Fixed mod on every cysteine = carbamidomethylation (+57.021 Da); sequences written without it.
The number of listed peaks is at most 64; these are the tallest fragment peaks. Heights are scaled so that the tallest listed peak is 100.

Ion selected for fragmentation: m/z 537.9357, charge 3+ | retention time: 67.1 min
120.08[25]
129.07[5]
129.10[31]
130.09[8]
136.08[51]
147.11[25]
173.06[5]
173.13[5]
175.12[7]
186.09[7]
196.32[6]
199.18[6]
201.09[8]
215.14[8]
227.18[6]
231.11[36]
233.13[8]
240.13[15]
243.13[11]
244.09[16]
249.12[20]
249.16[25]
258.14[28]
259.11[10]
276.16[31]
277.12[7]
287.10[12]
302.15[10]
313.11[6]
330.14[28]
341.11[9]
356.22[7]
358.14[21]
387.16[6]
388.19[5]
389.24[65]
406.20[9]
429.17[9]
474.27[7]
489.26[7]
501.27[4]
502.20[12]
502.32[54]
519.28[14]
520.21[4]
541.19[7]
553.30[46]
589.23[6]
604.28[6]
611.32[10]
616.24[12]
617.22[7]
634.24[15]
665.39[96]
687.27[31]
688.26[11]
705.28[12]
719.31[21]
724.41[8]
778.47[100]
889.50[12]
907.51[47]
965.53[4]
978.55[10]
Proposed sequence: EFAGDNAELYLLEK
Reliability: very high
Modifications: none
Calculated mass: 1610.7828 Da
Matched intensity: 77%
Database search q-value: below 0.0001
Protein: Importin N-terminal domain-containing protein (SMACR_02502, A0A8S8ZG42)
Position in protein: 1033-1046
Neutral mass: 1610.785 Da
Interpreted peaks:
mz,ion
147.11,y1
276.16,y2
389.24,y3
502.32,y4
665.39,y5
778.47,y6
907.51,y7
978.55,y8
277.12,b2
520.21,b5
634.24,b6
705.28,b7
129.10,y1-H2O
130.09,y1-NH3
258.14,y2-H2O
889.50,y7-H2O
259.11,b2-H2O
330.14,b3-H2O
387.16,b4-H2O
502.20,b5-H2O
616.24,b6-H2O
617.22,b6-NH3
687.27,b7-H2O
688.26,b7-NH3
249.12,a2
129.07,int. AG
173.06,int. GD
199.18,int. LL-CO
201.09,int. AE
215.14,int. EL-CO
227.18,int. LL
243.13,int. EL
244.09,int. AGD
287.10,int. GDN
356.22,int. LLE
358.14,int. AGDN
388.19,int. ELY-H2O
406.20,int. ELY
519.28,int. ELYL
120.08,imm F
136.08,imm Y

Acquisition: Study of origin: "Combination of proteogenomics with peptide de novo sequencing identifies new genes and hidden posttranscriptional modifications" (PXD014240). Sample origin: Sordaria macrospora. Proteogenomics study refining the genome annotation of the model fungus Sordaria macrospora by combining database searches, six-frame translation and de novo peptide sequencing. Wild-type mycelium was grown in different media (BMM, CM, SWG) and for different times (2 to 7 days) to cover developmental and physiological states, including detection of A-to-I RNA editing events. The sample: strain: R19027 (wild type); genotype: wild type; genome: PRJNA391581; material: mycelium; time: 7 days; medium: BMM liquid medium; method: trypsin digestion, pH 8. The protease here was trypsin.